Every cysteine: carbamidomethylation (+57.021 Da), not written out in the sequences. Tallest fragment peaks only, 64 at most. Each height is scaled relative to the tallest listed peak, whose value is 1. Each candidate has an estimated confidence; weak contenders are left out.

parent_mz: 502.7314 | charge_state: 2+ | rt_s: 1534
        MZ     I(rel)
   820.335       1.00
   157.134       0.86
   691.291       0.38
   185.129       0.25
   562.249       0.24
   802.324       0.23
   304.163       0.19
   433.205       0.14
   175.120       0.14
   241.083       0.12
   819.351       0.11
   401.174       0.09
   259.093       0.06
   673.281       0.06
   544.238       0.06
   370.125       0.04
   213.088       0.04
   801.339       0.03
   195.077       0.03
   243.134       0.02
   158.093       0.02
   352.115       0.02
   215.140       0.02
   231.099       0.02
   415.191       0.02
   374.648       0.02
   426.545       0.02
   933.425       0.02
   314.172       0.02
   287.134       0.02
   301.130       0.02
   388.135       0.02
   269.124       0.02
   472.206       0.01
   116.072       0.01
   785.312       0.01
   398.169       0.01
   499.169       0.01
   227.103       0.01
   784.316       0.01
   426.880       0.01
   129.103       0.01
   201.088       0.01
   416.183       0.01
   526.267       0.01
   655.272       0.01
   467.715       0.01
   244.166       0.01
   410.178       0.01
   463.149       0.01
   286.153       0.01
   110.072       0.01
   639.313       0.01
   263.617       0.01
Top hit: AIQ[+0.9840]EEEER, 99%
Modifications: deamidation on Q3 | Elemental formula: C40H65N11O19 | Error: +2.4 ppm | Share of listed intensity explained: 86% | Bonds covered: 7 of 7 | Species: Homo sapiens | Order not fixed by the main ion series: none
Fragment ions: 820.335: y6, 157.134: a2, 691.291: y5, 185.129: b2, 562.249: y4, 802.324: y6-H2O, 304.163: y2, 433.205: y3, 175.120: y1, 241.083: int Q[+0.9840]E-H2O, 259.093: int Q[+0.9840]E, 673.281: y5-H2O, 544.238: y4-H2O, 370.125: int Q[+0.9840]EE-H2O, 243.134: int IQ[+0.9840], 158.093: y1-NH3, 215.140: int IQ[+0.9840]-CO, 231.099: int Q[+0.9840]E-CO, 415.191: y3-H2O, 933.425: y7, 314.172: b3, 287.134: y2-NH3, 388.135: int Q[+0.9840]EE, 416.183: y3-NH3, 286.153: y2-H2O

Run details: Sample source (organism): Homo sapiens. The sample was digested using trypsin. The spectra were recorded with HCD fragmentation.